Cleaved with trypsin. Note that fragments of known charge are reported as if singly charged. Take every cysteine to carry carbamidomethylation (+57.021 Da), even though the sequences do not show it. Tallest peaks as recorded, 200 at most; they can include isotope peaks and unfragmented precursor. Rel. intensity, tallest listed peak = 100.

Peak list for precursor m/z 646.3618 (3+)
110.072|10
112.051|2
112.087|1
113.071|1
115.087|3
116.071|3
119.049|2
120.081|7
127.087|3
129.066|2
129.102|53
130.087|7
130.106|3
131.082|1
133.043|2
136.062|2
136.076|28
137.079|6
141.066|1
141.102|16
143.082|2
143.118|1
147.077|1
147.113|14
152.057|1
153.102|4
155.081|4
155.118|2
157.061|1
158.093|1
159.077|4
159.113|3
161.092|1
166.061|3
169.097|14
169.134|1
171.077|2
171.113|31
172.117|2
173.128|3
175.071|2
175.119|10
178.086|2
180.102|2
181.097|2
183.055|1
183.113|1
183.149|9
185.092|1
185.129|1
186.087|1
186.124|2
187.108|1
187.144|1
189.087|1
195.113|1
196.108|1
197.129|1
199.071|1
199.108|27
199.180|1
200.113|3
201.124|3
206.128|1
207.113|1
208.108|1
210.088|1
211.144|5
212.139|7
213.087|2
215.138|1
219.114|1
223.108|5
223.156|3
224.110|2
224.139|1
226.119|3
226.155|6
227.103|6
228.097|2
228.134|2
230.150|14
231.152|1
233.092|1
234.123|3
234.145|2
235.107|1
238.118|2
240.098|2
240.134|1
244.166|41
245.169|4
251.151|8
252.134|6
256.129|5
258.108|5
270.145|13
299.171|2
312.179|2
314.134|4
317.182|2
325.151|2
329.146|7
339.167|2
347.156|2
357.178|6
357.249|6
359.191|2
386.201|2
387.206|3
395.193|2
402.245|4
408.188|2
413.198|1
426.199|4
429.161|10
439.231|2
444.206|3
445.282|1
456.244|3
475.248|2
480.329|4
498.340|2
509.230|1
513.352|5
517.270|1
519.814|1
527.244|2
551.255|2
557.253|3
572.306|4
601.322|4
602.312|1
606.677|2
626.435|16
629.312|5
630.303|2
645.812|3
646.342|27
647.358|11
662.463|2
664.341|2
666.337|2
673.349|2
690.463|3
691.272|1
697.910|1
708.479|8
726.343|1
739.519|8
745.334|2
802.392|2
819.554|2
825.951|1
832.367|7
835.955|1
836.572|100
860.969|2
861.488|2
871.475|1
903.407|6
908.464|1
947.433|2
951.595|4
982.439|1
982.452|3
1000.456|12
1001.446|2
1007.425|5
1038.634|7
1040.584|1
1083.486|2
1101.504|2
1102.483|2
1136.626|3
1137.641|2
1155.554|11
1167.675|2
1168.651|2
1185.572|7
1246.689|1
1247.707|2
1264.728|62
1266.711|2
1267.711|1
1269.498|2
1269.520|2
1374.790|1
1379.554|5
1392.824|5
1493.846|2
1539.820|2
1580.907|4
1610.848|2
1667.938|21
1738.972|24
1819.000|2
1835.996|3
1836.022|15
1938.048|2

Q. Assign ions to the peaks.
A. Imm-R-NH3 = 112.087; y1-H2O = 129.102; y1-NH3 = 130.087; y1-H2O M+1 = 130.106; internal AS-CO = 131.082; internal AS-H2O = 141.066; internal PA-CO = 141.102; internal SS-CO = 147.077; y1 = 147.113; internal SS-H2O = 157.061; internal AS = 159.077; internal ST-CO = 161.092; internal PA = 169.097; internal ST-H2O = 171.077; a2 = 171.113; a2 M+1 = 172.117; internal SS = 175.071; b2-H2O = 181.097; internal PL-CO = 183.149; internal DP-CO = 185.092; internal ST = 189.087; b2 = 199.108; b2 M+1 = 200.113; internal PL = 211.144; internal TK-H2O = 212.139; internal DP = 213.087; internal KP = 226.155; internal PE = 227.103; internal TK = 230.150; internal TK M+1 = 231.152; internal PAS-H2O = 238.118; b3-H2O = 252.134; internal PAS = 256.129; b3 = 270.145; internal STK-H2O = 299.171; internal PES = 314.134; internal STK = 317.182; b4-H2O = 339.167; internal ASST = 347.156; b4 = 357.178; y3 = 357.249; b5-H2O = 426.199; internal PESD = 429.161; b5 = 444.206; internal TKPE = 456.244; internal PLLR = 480.329; y4 = 513.352; y9 2+ = 519.814; b6-H2O = 527.244; b11 2+ = 551.255; internal PASSTK = 572.306; y5 = 626.435; b7 = 673.349; internal PLLRPL = 690.463; y6 = 739.519; y15-NH3 2+ = 825.951; y7 = 836.572; y8 = 951.595; y9 = 1038.634; b11-H2O = 1083.486; b11 = 1101.504; y10 = 1167.675; y11-NH3 = 1247.707; y11 = 1264.728; y12 = 1392.824; y14 = 1580.907; y15 = 1667.938; y16 = 1738.972; y17-NH3 = 1819.000; y17 = 1836.022

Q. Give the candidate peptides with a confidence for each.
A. TPASSTKPESDPLLRPLK (confident)

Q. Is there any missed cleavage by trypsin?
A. The peptide contains none.

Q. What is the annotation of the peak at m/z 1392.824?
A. That peak, m/z 1392.824, is y12: the last 12 residues (KPESDPLLRPLK), charge 1+.

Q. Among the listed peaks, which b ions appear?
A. b2, b3, b4, b5, b7 and b11.

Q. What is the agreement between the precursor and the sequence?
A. The error is +0.3 ppm, given a calculated m/z of 646.3616.